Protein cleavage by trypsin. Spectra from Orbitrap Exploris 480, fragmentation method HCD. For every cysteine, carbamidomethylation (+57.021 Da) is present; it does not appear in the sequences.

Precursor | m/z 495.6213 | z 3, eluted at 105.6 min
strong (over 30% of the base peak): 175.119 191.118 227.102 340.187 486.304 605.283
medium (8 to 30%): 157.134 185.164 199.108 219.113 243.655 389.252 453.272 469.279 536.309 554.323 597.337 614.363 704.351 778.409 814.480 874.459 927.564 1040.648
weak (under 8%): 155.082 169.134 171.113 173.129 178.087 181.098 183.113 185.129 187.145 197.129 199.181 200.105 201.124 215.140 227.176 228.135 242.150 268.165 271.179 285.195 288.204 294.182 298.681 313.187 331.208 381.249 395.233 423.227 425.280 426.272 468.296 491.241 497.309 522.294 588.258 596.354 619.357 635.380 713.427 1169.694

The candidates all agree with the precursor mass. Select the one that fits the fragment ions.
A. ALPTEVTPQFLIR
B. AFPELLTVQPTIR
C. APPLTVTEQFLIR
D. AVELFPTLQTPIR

Answer: B

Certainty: 0.99
Peak annotations: int(PT-CO) at 171.113; int(TV-CO) at 173.129; y1 at 175.119; int(PT-H2O) at 181.098; int(TV-H2O) at 183.113; int(LT-CO) at 187.145; a2 at 191.118; int(LT-H2O) at 197.129; int(PT) at 199.108; int(LL-CO) at 199.181; int(TV) at 201.124; int(LT) at 215.140; b2 at 219.113; int(PE) at 227.102; int(LL) at 227.176; int(VQ) at 228.135; y4^2 at 243.655; y2-NH3 at 271.179; y2 at 288.204; y5-H2O^2 at 298.681; int(PEL) at 340.187; y3 at 389.252; int(PELL) at 453.272; y4-H2O at 468.296; y4-NH3 at 469.279; y4 at 486.304; int(PELLT) at 554.323; y5-H2O at 596.354; y5-NH3 at 597.337; y5 at 614.363; y6 at 713.427; y7 at 814.480; y8 at 927.564; y9 at 1040.648; y10 at 1169.694